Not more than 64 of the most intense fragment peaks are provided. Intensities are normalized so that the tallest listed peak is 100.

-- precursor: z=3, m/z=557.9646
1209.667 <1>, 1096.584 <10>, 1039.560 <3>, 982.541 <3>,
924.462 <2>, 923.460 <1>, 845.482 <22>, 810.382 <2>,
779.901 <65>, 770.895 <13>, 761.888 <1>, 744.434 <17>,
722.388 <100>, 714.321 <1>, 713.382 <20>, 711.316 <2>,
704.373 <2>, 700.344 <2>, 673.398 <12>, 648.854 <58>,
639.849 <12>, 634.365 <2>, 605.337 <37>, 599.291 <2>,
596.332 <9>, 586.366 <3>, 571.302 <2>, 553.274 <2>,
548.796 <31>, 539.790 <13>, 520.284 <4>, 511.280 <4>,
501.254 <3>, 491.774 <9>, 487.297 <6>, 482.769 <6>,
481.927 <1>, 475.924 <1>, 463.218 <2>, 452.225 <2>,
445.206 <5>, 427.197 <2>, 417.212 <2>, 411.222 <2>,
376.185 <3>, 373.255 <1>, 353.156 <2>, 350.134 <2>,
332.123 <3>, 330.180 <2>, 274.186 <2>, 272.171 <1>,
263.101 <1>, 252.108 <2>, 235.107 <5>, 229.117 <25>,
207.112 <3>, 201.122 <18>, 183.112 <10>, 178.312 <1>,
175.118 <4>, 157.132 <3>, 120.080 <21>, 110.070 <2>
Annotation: y1 +R = 175.118; y2 +V = 274.186; y3 +V = 373.255; y4 +N = 487.297; y5 +V = 586.366; y6 +S = 673.398; y7 +A = 744.434; y8 +T = 845.482; y9 +H = 982.541; y9^2+ = 491.774; y10 +G = 1039.560; y10^2+ = 520.284; y11 +G = 1096.584; y11^2+ = 548.796; y12 +L = 1209.667; y12^2+ = 605.337; y13^2+ +S = 648.854; y14^2+ +F = 722.388; y14^3+ = 481.927; y15^2+ +D = 779.901; b2 +LD = 229.117; b3 +F = 376.185; b4 +S = 463.218; y9-18^2+ = 482.769; y10-18^2+ = 511.280; y11-18^2+ = 539.790; y12-18^2+ = 596.332; y13-18^2+ = 639.849; y14-18^2+ = 713.382; y15-18^2+ = 770.895; b4-18 = 445.206; a2 = 201.122; internal-FS-28 = 207.112; internal-FS = 235.107; internal-GGH = 252.108; internal-DF = 263.101; internal-DFS-18 = 332.123; internal-DFS = 350.134; internal-GGHT = 353.156; imm. H = 110.070; imm. F = 120.080
Best candidate: LDFSLGGHTASVNVVR
Reliability: secure
Modified residues: none
Calculated mass: 1670.8740 Da
Mass error: -1.2 ppm
Intensity explained: 92%
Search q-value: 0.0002
Neutral mass: 1670.872 Da
Order taken from the database: none

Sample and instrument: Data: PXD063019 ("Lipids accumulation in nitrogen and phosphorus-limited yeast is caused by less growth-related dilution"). Organisms in this study: Yarrowia lipolytica and Rhodotorula toruloides. Peptides were produced with trypsin as the protease. How were the ions fragmented? By HCD.